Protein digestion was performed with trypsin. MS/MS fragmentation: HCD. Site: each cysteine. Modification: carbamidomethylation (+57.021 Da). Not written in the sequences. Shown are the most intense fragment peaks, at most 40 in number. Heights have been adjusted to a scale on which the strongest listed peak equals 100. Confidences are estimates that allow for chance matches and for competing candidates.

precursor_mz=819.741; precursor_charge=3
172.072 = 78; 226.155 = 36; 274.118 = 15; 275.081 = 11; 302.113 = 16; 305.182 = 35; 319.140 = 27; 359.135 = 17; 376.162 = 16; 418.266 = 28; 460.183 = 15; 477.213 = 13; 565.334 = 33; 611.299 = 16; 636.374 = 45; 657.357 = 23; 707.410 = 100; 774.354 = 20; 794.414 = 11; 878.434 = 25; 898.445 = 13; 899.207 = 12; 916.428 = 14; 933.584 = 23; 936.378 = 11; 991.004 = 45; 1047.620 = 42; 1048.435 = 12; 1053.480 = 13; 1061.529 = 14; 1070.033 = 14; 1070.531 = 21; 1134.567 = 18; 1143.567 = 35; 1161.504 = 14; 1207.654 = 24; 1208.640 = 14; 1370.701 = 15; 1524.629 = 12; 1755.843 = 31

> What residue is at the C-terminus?
The residue is lysine (K).

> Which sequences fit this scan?
[Carbamyl]-QFGTPKPCQYCNIIAAFIGTK
Conf.: firm, 99%
Other possibilities: none

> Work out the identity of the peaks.
172.072 (b1+), 226.155 (internal PK), 275.081 (internal CN), 302.113 (b2-NH3+), 305.182 (y3+), 319.140 (b2+), 359.135 (b3-NH3+), 376.162 (b3+), 418.266 (y4+), 460.183 (b4-NH3+), 477.213 (b4+), 565.334 (y5+), 611.299 (internal PKPCQ), 636.374 (y6+), 707.410 (y7+), 878.434 (y15++), 933.584 (y9+), 991.004 (y17++), 1047.620 (y10+), 1061.529 (y19-NH3++), 1070.033 (y19++), 1070.531 (y19++ 13C), 1134.567 (y20-H2O++), 1143.567 (y20++), 1207.654 (y11+), 1370.701 (y12+), 1524.629 (b12+), 1755.843 (y15+)

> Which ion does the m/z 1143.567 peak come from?
The peak at m/z 1143.567 is the ion y20++, which here means the last 20 residues (FGTPKPCQYCNIIAAFIGTK), charge 2+.